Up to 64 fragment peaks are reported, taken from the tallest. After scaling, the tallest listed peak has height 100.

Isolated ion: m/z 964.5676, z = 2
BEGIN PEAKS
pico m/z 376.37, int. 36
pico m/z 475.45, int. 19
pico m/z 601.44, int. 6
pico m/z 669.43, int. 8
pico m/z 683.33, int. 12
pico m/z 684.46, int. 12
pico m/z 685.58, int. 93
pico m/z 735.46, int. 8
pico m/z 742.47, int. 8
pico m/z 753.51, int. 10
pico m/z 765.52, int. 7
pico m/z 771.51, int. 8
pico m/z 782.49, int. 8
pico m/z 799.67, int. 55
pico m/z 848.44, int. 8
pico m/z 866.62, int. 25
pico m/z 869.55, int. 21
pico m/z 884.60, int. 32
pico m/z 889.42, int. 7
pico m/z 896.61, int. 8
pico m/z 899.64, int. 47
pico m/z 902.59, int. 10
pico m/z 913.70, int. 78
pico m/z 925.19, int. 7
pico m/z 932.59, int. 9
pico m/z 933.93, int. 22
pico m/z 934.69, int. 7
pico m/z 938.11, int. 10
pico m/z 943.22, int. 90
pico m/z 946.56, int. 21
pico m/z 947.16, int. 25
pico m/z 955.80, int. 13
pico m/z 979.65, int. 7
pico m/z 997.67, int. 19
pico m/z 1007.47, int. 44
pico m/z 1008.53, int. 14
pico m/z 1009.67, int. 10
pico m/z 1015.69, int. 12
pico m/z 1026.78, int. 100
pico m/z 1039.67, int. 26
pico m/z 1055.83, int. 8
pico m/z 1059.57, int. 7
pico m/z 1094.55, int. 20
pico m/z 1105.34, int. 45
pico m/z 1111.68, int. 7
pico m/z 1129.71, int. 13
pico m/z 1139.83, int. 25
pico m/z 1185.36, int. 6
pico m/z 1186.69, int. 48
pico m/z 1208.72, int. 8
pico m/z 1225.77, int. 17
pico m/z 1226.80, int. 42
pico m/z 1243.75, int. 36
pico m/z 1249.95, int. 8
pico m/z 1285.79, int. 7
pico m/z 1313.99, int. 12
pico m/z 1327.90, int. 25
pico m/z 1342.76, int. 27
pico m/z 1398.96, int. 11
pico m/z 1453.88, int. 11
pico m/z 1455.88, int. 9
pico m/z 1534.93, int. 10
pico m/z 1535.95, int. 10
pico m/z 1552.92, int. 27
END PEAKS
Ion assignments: 376.37 = y1; 475.45 = y2; 685.58 = y4; 799.67 = y5; 913.70 = y6; 1026.78 = y7; 1139.83 = y8; 1226.80 = y9; 1327.90 = y10; 1398.96 = y11; 601.44 = b6; 902.59 = b9; 1015.69 = b10; 1129.71 = b11; 1243.75 = b12; 1453.88 = b14; 1552.92 = b15; 782.49 = y5-NH3; 896.61 = y6-NH3; 1208.72 = y9-H2O; 684.46 = b7-H2O; 771.51 = b8-H2O; 884.60 = b9-H2O; 997.67 = b10-H2O; 1111.68 = b11-H2O; 1225.77 = b12-H2O; 1534.93 = b15-H2O; 955.80 = p-H2O++
Top candidate: ESVLTATSILNNPIVK(tmt)
How sure: 99%
Mass error: +0.7 ppm; Cleavages seen: 10 of 15; Taxon: Homo sapiens; Precursor neutral mass: 1927.121 Da

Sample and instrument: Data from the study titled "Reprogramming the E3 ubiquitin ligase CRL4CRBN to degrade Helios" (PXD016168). Derived from Homo sapiens. Sample conditions: run type: fraction series; strain: Jurkat; material: cells; health: T-cell acute lymphoblastic leukemia cell line; time: 4 hours; tmt channels: vehicle (DMSO) x3, ALV1 1 µM, ALV2 1 µM; fraction: 11. The peptides result from digestion with trypsin. Tandem mass spectra were obtained on Orbitrap Fusion Lumos by means of CID fragmentation. The fragment scans are low resolution (about ±0.5 m/z).